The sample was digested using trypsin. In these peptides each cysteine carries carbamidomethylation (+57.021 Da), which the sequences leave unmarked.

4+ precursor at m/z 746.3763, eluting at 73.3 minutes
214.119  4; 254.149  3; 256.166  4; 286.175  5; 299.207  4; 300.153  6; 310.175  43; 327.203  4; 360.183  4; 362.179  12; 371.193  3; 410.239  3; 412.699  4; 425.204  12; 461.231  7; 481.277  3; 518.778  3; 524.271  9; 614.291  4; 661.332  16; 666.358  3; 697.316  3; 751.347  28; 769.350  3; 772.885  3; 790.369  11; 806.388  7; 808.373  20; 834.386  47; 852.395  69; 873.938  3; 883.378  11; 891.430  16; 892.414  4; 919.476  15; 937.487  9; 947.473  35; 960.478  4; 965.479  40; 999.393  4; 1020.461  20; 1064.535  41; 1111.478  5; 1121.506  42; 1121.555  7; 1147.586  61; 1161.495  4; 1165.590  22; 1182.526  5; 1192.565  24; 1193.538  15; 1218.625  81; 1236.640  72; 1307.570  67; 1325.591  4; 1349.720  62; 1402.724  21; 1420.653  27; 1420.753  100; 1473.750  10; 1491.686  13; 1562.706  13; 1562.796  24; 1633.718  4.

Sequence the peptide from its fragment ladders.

Neutral mass 2981.476 Da (precursor m/z 746.3763, 4+).

Reading the y ions from the C-terminus, with water plus a proton (19.018) as the start:
y2 310.175: +291.157 = a gap, perhaps K + Y
y3 425.204: +115.029 = D
y4 524.271: +99.067 = V
y5 661.332: +137.061 = H
y6 790.369: +129.037 = E
y7 891.430: +101.061 = T
y8 1020.461: +129.031 = E
y9 1121.506: +101.045 = T
y 1307.570: +186.064 = a gap, perhaps W, or A + D, or E + G
y 1420.653: +113.083 = L/I
y 1491.686: +71.033 = A
y 1562.706: +71.020 = A
Subtract the last y ion from the whole peptide (MH+): 1419.78 = a stretch that the mass alone does not identify

b ladder (N-terminus first), start = proton (1.007):
b 614.291: +613.284 = a stretch that the mass alone does not identify
b 751.347: +137.056 = H
b 852.395: +101.048 = T
b 965.479: +113.084 = L/I
b 1064.535: +99.056 = V
b 1165.590: +101.055 = T
b 1236.640: +71.050 = A
b 1349.720: +113.080 = L/I
b 1420.753: +71.033 = A

From these steps alone: (613.284 Da)HTLVTALAAAL(186.064 Da)TETEHVD(291.157 Da). Mass does not tell L from I, so L stands for either.

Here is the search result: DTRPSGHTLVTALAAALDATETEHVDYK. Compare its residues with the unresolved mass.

613.284 = DTRPSG (calculated 613.282)
186.064 = DA (calculated 186.064)
291.157 = YK (calculated 291.158)
The peptide's calculated mass is 2981.473 Da.

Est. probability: 99%
Interpreted peaks:
ion	m/z
y2	310.175
y3	425.204
y4	524.271
y5	661.332
y6	790.369
y7	891.430
y8	1020.461
y9	1121.506
y10	1192.565
y11	1307.570
y12	1420.653
y13	1491.686
y14	1562.706
y16 2+	873.938
b6	614.291
b7	751.347
b8	852.395
b9	965.479
b10	1064.535
b11	1165.590
b12	1236.640
b13	1349.720
b14	1420.753
y15-H2O 2+	808.373
b8-H2O	834.386
b9-H2O	947.473
b11-H2O	1147.586
b12-H2O	1218.625
b13-H2O 2+	666.358
b14-H2O	1402.724
a9	937.487
int. AAA	214.119
int. ALA	256.166
int. TAL	286.175
int. ALD	300.153
int. ALAA	327.203
int. AALD	371.193